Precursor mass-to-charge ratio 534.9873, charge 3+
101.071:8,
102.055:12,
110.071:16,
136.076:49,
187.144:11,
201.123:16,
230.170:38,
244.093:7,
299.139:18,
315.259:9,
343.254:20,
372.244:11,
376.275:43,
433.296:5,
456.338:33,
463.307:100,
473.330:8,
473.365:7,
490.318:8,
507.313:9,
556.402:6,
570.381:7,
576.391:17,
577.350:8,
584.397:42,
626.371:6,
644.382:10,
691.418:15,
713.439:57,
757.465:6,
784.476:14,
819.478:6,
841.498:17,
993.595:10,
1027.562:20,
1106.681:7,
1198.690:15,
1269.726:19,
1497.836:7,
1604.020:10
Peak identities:
- imm. Q, 101.07
- imm. E, 102.06
- int(IS), 201.12
- cleaved tag, 230.17
- int(GAD), 244.09
- a1, 315.26
- b1, 343.25
- y1, 376.28
- b2, 456.34
- y2, 463.31
- a3, 556.40
- y3, 576.39
- b3, 584.40
- y4, 691.42
- b4, 713.44
- b5, 784.48
- y6, 819.48
- b6, 841.50
- b8, 1027.56
Suggested sequence: [TMT6plex]-ILQEAGADISK[TMT6plex]
How sure: very strong, 99%
Modifications: a TMT 6/10/11-plex tag on the N-terminus and a TMT 6/10/11-plex tag on K11
Elemental formula: C65[13C]8H125N15[15N]2O22
Monoisotopic mass: 1601.9394 Da
Mass error: +0.4 ppm
Share of listed intensity explained: 66%
From protein: N-acetyltaurine hydrolase (PTER, Q96BW5)
Position in protein: 215-225
Taxon: Homo sapiens

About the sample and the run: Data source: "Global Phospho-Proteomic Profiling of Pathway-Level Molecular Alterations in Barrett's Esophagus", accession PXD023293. The sample derives from Homo sapiens. Recorded for this sample: material: esophageal biopsy; multiplexed: Barrett's esophagus, paired adjacent normal and non-Barrett's control biopsies. The sample was digested using trypsin. The mass spectrometer was Q Exactive HF-X. These are deconvoluted peaks, so an ion of higher charge, the precursor included, can appear at its 1+ m/z.